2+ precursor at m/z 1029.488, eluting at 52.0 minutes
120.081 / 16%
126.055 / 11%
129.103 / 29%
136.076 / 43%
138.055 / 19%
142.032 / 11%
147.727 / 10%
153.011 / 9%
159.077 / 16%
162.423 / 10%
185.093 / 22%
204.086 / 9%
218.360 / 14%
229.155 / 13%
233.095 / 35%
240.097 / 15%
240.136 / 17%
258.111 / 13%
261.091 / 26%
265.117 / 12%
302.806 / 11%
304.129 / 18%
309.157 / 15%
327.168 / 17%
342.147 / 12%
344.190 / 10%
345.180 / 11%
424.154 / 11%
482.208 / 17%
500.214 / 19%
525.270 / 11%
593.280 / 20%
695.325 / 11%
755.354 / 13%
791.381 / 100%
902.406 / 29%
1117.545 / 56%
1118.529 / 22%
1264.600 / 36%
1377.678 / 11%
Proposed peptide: EMVGTYIFPTQPTTEESK - high, 90%
Formula: C91H140N20O32S
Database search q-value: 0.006
Source protein: Ubiquitin 3 binding protein But2 C-terminal domain-containing protein (ALT_2739, A0AAN4PFT5)
Location: 130-147
Order taken from the database: E1-M2, V3-Y6, P9-Q11, P12-T13, T14-K18
Peak annotations: 120.08 immonium F; 129.10 y1-H2O; 136.08 immonium Y; 159.08 internal GT; 233.10 a2; 261.09 b2; 265.12 internal TY; 309.16 internal PTQ-H2O; 327.17 internal PTQ; 342.15 b3-H2O; 345.18 y3-H2O; 500.21 b5-H2O; 525.27 internal TYIF; 593.28 y5; 791.38 y7; 902.41 y8-NH3; 1117.55 y10; 1264.60 y11; 1377.68 y12

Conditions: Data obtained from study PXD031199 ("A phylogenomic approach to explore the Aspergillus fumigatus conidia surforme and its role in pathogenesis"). The sample: material: conidial surface peptides (trypsin shaving); medium: potato dextrose agar. Digestion protease: trypsin. Mass spectrometer used: Q Exactive HF.